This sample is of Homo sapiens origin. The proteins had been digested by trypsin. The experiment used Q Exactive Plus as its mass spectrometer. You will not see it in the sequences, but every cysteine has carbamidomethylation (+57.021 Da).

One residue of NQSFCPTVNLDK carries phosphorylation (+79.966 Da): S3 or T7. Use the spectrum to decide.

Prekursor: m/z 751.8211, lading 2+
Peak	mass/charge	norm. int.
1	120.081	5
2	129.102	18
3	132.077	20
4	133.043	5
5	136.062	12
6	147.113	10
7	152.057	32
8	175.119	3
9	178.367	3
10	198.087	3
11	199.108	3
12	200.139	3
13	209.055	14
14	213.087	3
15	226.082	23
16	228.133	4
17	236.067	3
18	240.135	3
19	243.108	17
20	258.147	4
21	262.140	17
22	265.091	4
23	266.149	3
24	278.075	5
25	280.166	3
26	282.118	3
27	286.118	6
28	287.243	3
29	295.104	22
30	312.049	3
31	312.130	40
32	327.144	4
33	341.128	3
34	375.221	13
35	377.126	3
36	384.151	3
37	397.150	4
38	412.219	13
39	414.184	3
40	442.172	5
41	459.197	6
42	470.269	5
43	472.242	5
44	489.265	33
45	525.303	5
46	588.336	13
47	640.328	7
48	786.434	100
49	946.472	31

The modification is assigned to S3: NQS(ph)FCPTVNLDK. Putting the modification on S3 matches y7+ at 786.434 and y8+ at 946.472; putting it on T7 does not.

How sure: 99%
Fragment annotation:
immonium F 120.081
y1-H2O+ 129.102
immonium C(cam) 133.043
y1+ 147.113
int(PT) 199.108
int(NL-CO) 200.139
b2-NH3+ 226.082
int(NL) 228.133
b2+ 243.108
y2+ 262.140
b3-H3PO4+ 312.130
y3+ 375.221
int(PTVN) 412.219
b4-H3PO4+ 459.197
y4-NH3+ 472.242
y4+ 489.265
int(PTVNL) 525.303
y5+ 588.336
int(PTVNLD) 640.328
y7+ 786.434
y8+ 946.472